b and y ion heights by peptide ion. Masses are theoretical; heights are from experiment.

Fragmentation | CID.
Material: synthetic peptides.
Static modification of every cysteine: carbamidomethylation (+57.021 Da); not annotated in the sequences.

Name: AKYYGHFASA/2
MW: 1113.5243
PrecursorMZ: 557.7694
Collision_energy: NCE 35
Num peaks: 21
177.087 8 y2
200.139 16 b2
248.124 2 y3
360.677 4 b6++
363.203 14 b3
395.193 7 y4
434.211 17 b7++
458.203 6 y8++
469.730 37 b8++
513.246 48 b9++
522.251 42 y9++
526.266 32 b4
532.251 11 y5
583.287 6 b5
589.273 30 y6
720.346 28 b6
752.336 34 y7
867.415 18 b7
915.400 100 y8
938.452 31 b8
1025.484 1 b9

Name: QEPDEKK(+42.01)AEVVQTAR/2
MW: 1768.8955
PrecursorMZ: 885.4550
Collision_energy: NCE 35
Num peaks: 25
347.204 3 y3
470.188 6 b4
475.262 8 y4
574.331 10 y5
586.343 6 y10++
598.793 1 b10++
599.231 3 b5
650.865 43 y11++
673.399 16 y6
708.378 1 y12++
727.326 2 b6
756.904 100 y13++
798.399 2 b14++
802.442 15 y7
821.426 10 y14++
873.479 22 y8
968.468 1 b8
1043.584 26 y9
1097.511 2 b9
1171.679 10 y10
1196.579 5 b10
1295.648 2 b11
1300.722 12 y11
1423.706 2 b12
1512.802 7 y13

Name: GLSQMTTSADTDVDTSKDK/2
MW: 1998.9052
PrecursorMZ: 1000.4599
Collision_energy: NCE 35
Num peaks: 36
386.203 5 b4
390.235 9 y3
477.267 17 y4
517.244 14 b5
578.314 76 y5
618.292 9 b6
641.294 4 y12++
691.818 4 y13++
693.341 56 y6
719.339 11 b7
742.342 11 y14++
792.410 91 y7
806.371 11 b8
807.862 17 y15++
869.894 3 b17++
871.891 11 y16++
877.408 9 b9
907.437 34 y8
915.407 67 y17++
927.407 9 b18++
971.949 5 y18++
992.435 27 b10
1008.484 56 y9
1093.483 8 b11
1123.511 81 y10
1194.548 68 y11
1208.510 27 b12
1281.580 100 y12
1307.578 10 b13
1382.628 76 y13
1422.605 27 b14
1483.676 72 y14
1523.653 3 b15
1614.716 18 y15
1738.780 4 b17
1853.807 4 b18

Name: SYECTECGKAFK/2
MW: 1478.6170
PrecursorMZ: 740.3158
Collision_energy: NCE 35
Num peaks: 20
251.103 14 b2
294.181 29 y2
365.218 29 y3
380.145 14 b3
493.313 10 y4
550.335 67 y5
615.268 100 y10++
641.224 5 b5
667.263 10 b11++
696.800 38 y11++
710.365 71 y6
770.266 5 b6
839.408 43 y7
930.297 5 b7
940.456 67 y8
1100.486 62 y9
1115.413 14 b9
1186.450 48 b10
1229.529 43 y10
1333.519 38 b11

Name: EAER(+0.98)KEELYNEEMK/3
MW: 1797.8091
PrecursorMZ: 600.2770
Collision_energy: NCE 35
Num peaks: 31
201.087 2 b2
244.111 2 b4++
278.153 12 y2
325.644 5 y5++
330.130 1 b3
372.680 3 b6++
407.196 45 y3
437.201 3 b7++
463.718 21 y7++
487.215 5 b4
493.743 11 b8++
528.239 4 y8++
536.238 28 y4
575.275 15 b9++
592.761 4 y9++
615.310 2 b5
632.296 5 b10++
650.281 71 y5
656.808 48 y10++
696.818 2 b11++
735.351 16 y11++
744.352 2 b6
761.339 14 b12++
799.872 17 y12++
813.345 100 y6
826.859 13 b13++
835.391 18 y13++
873.395 5 b7
926.429 21 y7
986.479 4 b8
1055.471 2 y8

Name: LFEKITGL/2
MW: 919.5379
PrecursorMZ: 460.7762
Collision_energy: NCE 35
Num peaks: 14
189.123 5 y2
261.160 29 b2
290.171 4 y3
390.202 4 b3
395.229 10 b7++
403.255 3 y4
404.234 7 y7++
518.297 2 b4
531.350 12 y5
631.381 6 b5
660.393 100 y6
732.429 10 b6
789.451 9 b7
807.461 14 y7

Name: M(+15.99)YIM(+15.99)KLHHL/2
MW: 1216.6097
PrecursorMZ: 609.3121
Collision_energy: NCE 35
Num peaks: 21
260.156 2 y4++
269.161 28 y2
311.106 12 b2
324.203 1 y5++
350.164 6 b5++
406.220 15 y3
424.190 9 b3
454.263 12 y7++
475.235 5 b7++
519.304 12 y4
535.794 8 y8++
543.765 100 b8++
571.225 5 b4
647.399 7 y5
699.320 5 b5
794.434 15 y6
812.404 11 b6
907.518 27 y7
949.463 39 b7
1070.582 1 y8
1086.522 1 b8

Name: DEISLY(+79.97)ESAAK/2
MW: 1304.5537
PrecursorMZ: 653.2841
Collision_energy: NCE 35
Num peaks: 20
218.150 2 y2
245.077 24 b2
289.187 2 y3
358.161 17 b3
376.219 3 y4
445.193 9 b4
474.707 4 y8++
505.262 9 y5
531.249 48 y9++
558.277 6 b5
595.771 5 y10++
748.291 38 y6
801.307 5 b6
861.375 20 y7
930.349 5 b7
948.407 100 y8
1017.381 3 b8
1061.491 12 y9
1088.418 4 b9
1159.455 8 b10

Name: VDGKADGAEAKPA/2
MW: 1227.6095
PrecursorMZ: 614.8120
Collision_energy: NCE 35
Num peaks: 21
187.108 14 y2
315.203 3 y3
386.240 6 y4
400.219 4 b4
422.196 1 b9++
457.714 2 b10++
471.256 6 b5
479.254 3 y10++
507.764 100 y11++
515.282 6 y5
521.762 7 b11++
565.278 23 y12++
570.288 13 b12++
586.283 27 b6
643.305 18 b7
714.342 4 b8
758.368 7 y8
829.405 18 y9
843.384 13 b9
914.421 21 b10
1042.516 50 b11